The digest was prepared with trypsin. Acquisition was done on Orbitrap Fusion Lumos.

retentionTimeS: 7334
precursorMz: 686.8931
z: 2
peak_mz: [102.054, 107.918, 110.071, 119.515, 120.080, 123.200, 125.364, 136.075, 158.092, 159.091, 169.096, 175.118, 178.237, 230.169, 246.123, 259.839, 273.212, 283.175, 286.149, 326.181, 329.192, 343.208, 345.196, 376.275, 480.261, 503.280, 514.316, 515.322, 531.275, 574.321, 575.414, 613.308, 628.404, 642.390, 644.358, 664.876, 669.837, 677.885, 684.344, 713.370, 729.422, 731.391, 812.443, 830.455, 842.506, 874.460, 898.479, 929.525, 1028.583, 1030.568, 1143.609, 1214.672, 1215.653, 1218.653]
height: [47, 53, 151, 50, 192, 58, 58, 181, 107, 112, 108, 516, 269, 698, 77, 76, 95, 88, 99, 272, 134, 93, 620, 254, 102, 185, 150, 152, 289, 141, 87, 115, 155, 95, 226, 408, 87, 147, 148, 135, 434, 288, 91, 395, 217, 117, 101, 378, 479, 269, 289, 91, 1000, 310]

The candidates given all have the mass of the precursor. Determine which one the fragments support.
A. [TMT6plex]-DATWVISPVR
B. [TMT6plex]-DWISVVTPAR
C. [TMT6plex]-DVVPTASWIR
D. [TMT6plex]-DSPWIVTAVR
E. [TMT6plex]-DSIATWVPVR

The peptide is [TMT6plex]-DWISVVTPAR (B).

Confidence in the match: 0.99
Interpreted peaks: 158.092 [y1-NH3], 159.091 [W immonium], 169.096 [int(PA)], 175.118 [y1], 230.169 [tag ion], 326.181 [y3-NH3], 343.208 [y3], 345.196 [b1], 503.280 [a2], 531.275 [b2], 642.390 [y6], 644.358 [b3], 677.885 [precursor-H2O(2+)], 729.422 [y7], 731.391 [b4], 812.443 [b5-H2O], 830.455 [b5], 842.506 [y8], 929.525 [b6], 1028.583 [y9], 1030.568 [b7]